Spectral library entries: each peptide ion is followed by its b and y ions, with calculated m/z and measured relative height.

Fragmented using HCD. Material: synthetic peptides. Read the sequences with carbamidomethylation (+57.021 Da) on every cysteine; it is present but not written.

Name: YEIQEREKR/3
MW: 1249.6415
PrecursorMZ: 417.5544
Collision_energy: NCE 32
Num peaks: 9
175.119 20 y1
293.113 9 b2
294.682 6 y4²⁺
303.214 11 y2
359.204 4 y5²⁺
423.233 15 y6²⁺
432.257 2 y3
479.775 100 y7²⁺
544.296 91 y8²⁺

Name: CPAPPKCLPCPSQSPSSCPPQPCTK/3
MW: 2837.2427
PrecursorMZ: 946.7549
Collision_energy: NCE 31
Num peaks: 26
258.091 43 b2
329.128 94 b3
414.208 13 y7²⁺
426.181 10 b4
505.244 83 y4
511.252 6 b9²⁺
591.267 11 b10²⁺
629.781 21 y11²⁺
730.355 13 y6
790.855 12 b14²⁺
827.408 100 y7
829.369 11 y15²⁺
909.384 6 y16²⁺
924.443 28 b8
957.911 5 y17²⁺
987.439 16 y8
1074.471 16 y9
1161.503 15 y10
1167.510 5 b21²⁺
1181.526 26 b10
1255.568 17 y22²⁺
1258.555 79 y11
1345.588 31 y12
1346.576 7 b24²⁺
1580.702 8 b14
1657.731 7 y15

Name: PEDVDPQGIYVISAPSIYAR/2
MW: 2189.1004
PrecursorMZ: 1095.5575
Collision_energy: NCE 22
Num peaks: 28
227.103 3 b2
246.156 2 y2
342.130 6 b3
409.219 10 y3
441.198 16 b4
556.225 100 b5
706.388 54 y6
777.425 17 y7
781.336 17 b7
817.949 47 y15²⁺
838.358 3 b8
864.457 49 y8
875.462 6 y16²⁺
951.442 35 b9
977.541 34 y9
982.510 2 y18²⁺
1076.610 23 y10
1114.505 19 b10
1213.573 24 b11
1239.673 53 y11
1326.658 31 b12
1352.757 3 y12
1409.779 16 y13
1413.690 13 b13
1484.727 21 b14
1537.837 2 y14
1634.890 88 y15
1749.917 13 y16

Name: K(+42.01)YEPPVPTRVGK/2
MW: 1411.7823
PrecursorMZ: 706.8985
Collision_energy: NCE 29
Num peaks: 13
147.113 7 y1
204.134 1 y2
334.176 39 b2
427.266 2 y8²⁺
463.219 38 b3
475.793 68 y9²⁺
560.271 2 b4
657.404 37 y6
756.393 6 b6
853.525 18 y8
950.578 100 y9
1079.621 21 y10
1242.684 5 y11

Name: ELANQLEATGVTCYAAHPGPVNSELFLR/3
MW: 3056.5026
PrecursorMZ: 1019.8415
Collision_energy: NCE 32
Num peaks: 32
175.119 6 y1
243.134 10 b2
288.203 3 y2
428.214 7 b4
435.271 2 y3
548.355 6 y4
556.273 10 b5
614.838 8 y11²⁺
669.357 3 b6
683.367 4 y12²⁺
754.404 1 y14²⁺
764.430 2 y6
835.936 4 y15²⁺
869.436 1 b8
878.473 3 y7
915.951 5 y16²⁺
966.475 14 y17²⁺
1016.009 6 y18²⁺
1044.520 26 y19²⁺
1074.594 7 y9
1095.044 22 y20²⁺
1130.563 30 y21²⁺
1195.084 37 y22²⁺
1228.668 100 y11
1251.626 22 y23²⁺
1315.655 4 y24²⁺
1365.727 12 y12
1372.677 3 y25²⁺
1408.195 1 y26²⁺
1436.765 8 y13
1507.802 4 y14
1670.865 2 y15

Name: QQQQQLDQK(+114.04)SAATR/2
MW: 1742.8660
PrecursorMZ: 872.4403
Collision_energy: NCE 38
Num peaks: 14
175.119 20 y1
257.124 49 b2
276.167 14 y2
347.204 24 y3
385.183 34 b3
418.241 32 y4
505.273 66 y5
747.411 25 y6
875.469 100 y7
990.496 96 y8
1103.580 90 y9
1231.639 51 y10
1359.698 31 y11
1487.756 25 y12

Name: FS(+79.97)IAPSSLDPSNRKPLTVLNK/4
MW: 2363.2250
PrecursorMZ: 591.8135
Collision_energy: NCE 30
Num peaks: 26
147.113 6 y1
261.156 5 y2
315.074 4 b2
374.240 3 y3
392.750 2 y7²⁺
428.158 3 b3
456.277 48 y12³⁺
473.308 1 y4
494.619 6 y13³⁺
499.195 6 b4
532.314 2 y14³⁺
561.325 2 y15³⁺
574.356 3 y5
590.335 2 y16³⁺
622.686 77 y17³⁺
635.385 5 y11²⁺
646.365 26 y18³⁺
683.912 100 y12²⁺
741.425 26 y13²⁺
770.312 2 b7
784.493 4 y7
797.967 6 y14²⁺
841.483 11 y15²⁺
884.999 13 y16²⁺
933.526 26 y17²⁺
969.044 3 y18²⁺

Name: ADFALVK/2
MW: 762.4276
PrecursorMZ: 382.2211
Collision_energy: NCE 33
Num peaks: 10
147.113 71 y1
187.071 48 b2
246.181 87 y2
289.189 2 y5²⁺
334.140 100 b3
359.265 46 y3
405.177 3 b4
430.302 58 y4
577.371 67 y5
692.398 35 y6

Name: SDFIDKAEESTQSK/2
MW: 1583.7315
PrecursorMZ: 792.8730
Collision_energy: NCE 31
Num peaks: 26
147.113 17 y1
203.066 12 b2
234.145 33 y2
350.135 100 b3
362.203 9 y3
463.219 13 b4
504.254 13 y9²⁺
550.283 24 y5
561.767 16 y10²⁺
578.246 10 b5
618.309 15 y11²⁺
679.326 20 y6
691.844 62 y12²⁺
706.341 5 b6
749.357 8 y13²⁺
777.378 19 b7
808.368 34 y7
879.405 68 y8
906.420 12 b8
1007.500 36 y9
1035.463 11 b9
1122.527 70 y10
1223.543 3 b11
1235.611 11 y11
1351.601 3 b12
1382.680 3 y12

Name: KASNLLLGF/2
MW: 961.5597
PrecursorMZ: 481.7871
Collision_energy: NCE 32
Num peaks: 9
166.086 100 y1
200.139 3 b2
223.108 84 y2
336.192 8 y3
401.214 7 b4
514.298 42 b5
627.382 52 b6
740.466 28 b7
797.488 13 b8

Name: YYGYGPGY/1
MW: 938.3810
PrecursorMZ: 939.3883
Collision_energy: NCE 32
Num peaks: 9
182.081 3 y1
239.103 9 y2
327.134 18 b2
336.155 100 y3
384.155 32 b3
393.177 62 y4
556.240 7 y5
613.262 4 y6
758.314 3 b7